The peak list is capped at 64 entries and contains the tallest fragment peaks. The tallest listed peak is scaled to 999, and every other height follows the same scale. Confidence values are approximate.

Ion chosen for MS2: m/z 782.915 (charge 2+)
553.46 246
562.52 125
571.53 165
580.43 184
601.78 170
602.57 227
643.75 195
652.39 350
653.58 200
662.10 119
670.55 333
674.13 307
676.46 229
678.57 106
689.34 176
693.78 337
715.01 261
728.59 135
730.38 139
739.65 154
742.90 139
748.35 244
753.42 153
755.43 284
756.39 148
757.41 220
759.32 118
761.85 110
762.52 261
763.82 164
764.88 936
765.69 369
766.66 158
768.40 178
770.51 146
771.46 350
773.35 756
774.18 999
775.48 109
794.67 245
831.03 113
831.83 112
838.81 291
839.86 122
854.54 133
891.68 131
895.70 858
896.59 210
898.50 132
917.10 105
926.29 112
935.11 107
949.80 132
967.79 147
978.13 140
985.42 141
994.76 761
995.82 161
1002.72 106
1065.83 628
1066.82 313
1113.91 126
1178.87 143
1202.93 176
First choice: EGSLLAVTTIDNGFK
Match confidence: 0.99
Chemical formula: C69H113N17O24 | Calculated monoisotopic mass: 1563.8144 Da | Matched intensity: 35% | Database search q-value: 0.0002 | Observed mass: 1563.815 Da | Order not fixed by the main ion series: E1-L4, T9-I10, D11-K15
Fragment matches: {"b6-H2O": 553.46, "y5-H2O": 562.52, "b6": 571.53, "y5": 580.43, "b7": 670.55, "prec-H2O++": 774.18, "y7": 794.67, "y8": 895.70, "y8 M+1": 896.59, "b10-H2O": 967.79, "y9": 994.76, "y9 M+1": 995.82, "y10": 1065.83, "y10 M+1": 1066.82, "y11": 1178.87}

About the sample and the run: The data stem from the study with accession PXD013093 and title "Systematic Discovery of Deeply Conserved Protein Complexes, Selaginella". The sample is from Selaginella moellendorffii. Recorded for this sample: run type: fraction series; material: green tissue; extract: native protein extract, size exclusion chromatography; fraction: SEC fraction 03. Proteolysis: trypsin. The mass spectrometer was Orbitrap Fusion Lumos. Fragment masses are of low resolution, good to about 0.5 m/z.